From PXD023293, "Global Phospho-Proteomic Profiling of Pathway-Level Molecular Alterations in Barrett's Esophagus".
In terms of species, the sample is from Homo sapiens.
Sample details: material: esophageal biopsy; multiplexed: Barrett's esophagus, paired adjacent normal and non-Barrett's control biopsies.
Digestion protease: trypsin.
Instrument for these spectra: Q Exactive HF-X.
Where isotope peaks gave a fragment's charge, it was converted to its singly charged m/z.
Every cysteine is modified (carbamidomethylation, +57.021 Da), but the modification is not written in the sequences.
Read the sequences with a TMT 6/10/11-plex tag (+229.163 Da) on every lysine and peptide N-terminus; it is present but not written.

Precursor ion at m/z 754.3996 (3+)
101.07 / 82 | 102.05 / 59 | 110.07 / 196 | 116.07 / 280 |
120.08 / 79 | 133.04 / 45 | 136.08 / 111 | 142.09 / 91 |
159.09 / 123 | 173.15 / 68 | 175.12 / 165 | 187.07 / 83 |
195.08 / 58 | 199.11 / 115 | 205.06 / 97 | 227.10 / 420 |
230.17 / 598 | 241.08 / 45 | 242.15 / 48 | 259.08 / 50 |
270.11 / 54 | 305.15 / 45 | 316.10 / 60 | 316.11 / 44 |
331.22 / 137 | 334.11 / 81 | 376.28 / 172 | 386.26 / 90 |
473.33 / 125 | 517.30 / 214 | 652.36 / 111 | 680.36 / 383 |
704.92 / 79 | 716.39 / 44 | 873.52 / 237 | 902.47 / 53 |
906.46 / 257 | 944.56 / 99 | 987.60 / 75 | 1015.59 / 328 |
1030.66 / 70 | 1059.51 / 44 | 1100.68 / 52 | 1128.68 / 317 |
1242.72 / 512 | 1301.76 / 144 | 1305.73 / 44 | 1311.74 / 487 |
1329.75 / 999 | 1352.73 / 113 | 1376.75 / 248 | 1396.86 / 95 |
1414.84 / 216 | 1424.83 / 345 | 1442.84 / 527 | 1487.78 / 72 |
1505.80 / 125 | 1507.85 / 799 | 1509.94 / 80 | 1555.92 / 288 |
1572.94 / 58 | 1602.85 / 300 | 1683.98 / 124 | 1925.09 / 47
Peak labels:
* 116.07 = y1 +P
* 873.52 = b4
* 944.56 = b5 +A
* 1015.59 = b6 +A
* 1128.68 = b7 +I
* 1242.72 = b8 +N
* 1329.75 = b9 +S
* 1442.84 = b10 +L
* 1555.92 = b11 +L
* 1683.98 = b12 +Q
* 227.10 = y2-H2O
* 1311.74 = b9-H2O
* 1424.83 = b10-H2O
* 987.60 = a6
* 1100.68 = a7
* 1301.76 = a9
* 1414.84 = a10
* 187.07 = internal DA
* 205.06 = internal M[Oxidation]G
* 242.15 = internal LQ
* 316.10 = internal M[Oxidation]GE-H2O
* 316.11 = internal GEE
* 334.11 = internal M[Oxidation]GE
* 101.07 = immonium Q
* 102.05 = immonium E
* 230.17 = intact tag
Plausible peptides:
- GNKDAAINSLLQM[Oxidation]GEEP | 0.99
Mods: oxidation on M13
Chemical formula: C90[13C]8H163N23[15N]2O33S
Monoisotopic mass: 2260.1775 Da
Mass error: -0.2 ppm
Explained intensity: 57%
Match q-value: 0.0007
Organism: Homo sapiens